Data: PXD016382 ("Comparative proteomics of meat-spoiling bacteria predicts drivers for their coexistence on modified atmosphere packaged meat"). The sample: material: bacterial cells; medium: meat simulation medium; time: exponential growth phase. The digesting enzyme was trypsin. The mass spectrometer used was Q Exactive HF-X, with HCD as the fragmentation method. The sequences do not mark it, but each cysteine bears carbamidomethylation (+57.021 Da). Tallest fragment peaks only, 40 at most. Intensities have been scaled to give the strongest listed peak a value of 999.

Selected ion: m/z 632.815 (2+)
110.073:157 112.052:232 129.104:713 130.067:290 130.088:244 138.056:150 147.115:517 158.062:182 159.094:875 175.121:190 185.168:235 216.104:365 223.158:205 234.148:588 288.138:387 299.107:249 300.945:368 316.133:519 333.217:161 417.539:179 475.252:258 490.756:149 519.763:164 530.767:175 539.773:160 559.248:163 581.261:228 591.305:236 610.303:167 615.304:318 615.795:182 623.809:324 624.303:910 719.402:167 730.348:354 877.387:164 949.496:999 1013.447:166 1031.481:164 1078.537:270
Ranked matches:
* WETEKEEVSK (0.99)
Modified residues: none
Formula: C55H85N13O21
Monoisotopic mass: 1263.5983 Da
Share of listed intensity explained: 61%
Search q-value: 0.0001
Interpreted peaks: y1 147.115, y2 234.148, y3 333.217, y5 591.305, y6 719.402, y8 949.496, y8++ 475.252, y9 1078.537, y9++ 539.773, b2 316.133, b8 1031.481, y1-H2O 129.104, y1-NH3 130.088, y9-H2O++ 530.767, a2 288.138, precursor-H2O++ 623.809, precursor-NH3++ 624.303, immonium W 159.094